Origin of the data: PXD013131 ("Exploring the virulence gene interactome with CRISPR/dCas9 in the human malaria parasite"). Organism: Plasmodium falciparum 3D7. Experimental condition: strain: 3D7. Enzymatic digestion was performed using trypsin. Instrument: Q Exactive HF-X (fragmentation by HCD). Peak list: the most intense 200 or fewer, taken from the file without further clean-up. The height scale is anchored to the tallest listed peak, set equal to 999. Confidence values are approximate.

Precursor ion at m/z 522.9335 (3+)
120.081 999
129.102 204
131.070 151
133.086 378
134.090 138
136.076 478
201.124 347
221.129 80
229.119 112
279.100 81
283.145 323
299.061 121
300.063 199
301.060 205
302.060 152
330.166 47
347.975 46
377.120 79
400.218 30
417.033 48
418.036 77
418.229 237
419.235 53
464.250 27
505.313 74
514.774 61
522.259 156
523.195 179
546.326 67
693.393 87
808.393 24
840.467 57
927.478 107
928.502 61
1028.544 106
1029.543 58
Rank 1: FYDITSFFKPSSK
Confidence in the match: 99%
Monoisotopic mass: 1565.7766 Da | Mass error: +1.3 ppm | Order not shown by the fragments: F1-I4, P10-K13
Fragment matches: immonium F 120.081; y1-H2O+ 129.102; immonium Y 136.076; internal-DI-CO 201.124; internal-DI 229.119; internal-YD 279.100; a2+ 283.145; internal-DIT 330.166; y4-H2O+ 400.218; y4+ 418.229; y4+ M+1 419.235; y8++ 464.250; y9++ 514.774; y5+ 546.326; y6+ 693.393; y7+ 840.467; y9+ 1028.544; y9+ M+1 1029.543